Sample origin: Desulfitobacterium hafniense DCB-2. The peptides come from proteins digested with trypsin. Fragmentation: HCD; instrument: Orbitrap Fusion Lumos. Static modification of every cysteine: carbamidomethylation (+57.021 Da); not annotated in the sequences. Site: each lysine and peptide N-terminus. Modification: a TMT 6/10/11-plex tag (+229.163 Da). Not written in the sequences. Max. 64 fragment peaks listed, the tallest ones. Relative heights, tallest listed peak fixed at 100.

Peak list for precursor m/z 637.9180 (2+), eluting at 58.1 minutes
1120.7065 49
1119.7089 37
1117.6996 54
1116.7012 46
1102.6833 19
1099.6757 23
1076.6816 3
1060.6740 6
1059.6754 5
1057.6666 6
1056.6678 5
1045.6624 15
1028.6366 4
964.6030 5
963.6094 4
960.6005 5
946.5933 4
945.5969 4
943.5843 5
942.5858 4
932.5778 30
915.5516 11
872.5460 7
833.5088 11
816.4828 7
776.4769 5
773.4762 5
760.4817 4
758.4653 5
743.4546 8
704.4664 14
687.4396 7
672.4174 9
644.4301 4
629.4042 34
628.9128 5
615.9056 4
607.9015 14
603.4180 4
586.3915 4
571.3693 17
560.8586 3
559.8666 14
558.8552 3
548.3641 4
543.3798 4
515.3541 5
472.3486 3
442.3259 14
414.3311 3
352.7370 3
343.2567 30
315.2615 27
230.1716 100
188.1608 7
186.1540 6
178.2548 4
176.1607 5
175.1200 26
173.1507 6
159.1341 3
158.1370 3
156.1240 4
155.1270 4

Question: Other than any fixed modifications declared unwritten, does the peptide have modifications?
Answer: No modification to report.

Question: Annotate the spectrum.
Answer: 175.12 is y1+, 603.42 is y3+, 704.47 is y4+, 352.74 is y4++, 833.51 is y5+, 932.58 is y6+, 343.26 is b1+, 442.33 is b2+, 571.37 is b3+, 672.42 is b4+, 743.45 is b5+, 515.35 is y2-NH3+, 586.39 is y3-NH3+, 687.44 is y4-NH3+, 816.48 is y5-NH3+, 915.55 is y6-NH3+, 315.26 is a1+, 414.33 is a2+, 543.38 is a3+, 628.91 is parent-H2O++, 629.40 is parent-NH3++, 230.17 is whole tag

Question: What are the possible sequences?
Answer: IVETAKR
Est. probability: 0.99

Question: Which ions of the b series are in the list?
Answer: b1, b2, b3, b4 and b5.

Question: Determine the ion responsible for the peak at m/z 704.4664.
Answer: The signal at m/z 704.4664 corresponds to y4+, namely the last 4 residues (TAKR), charge 1+.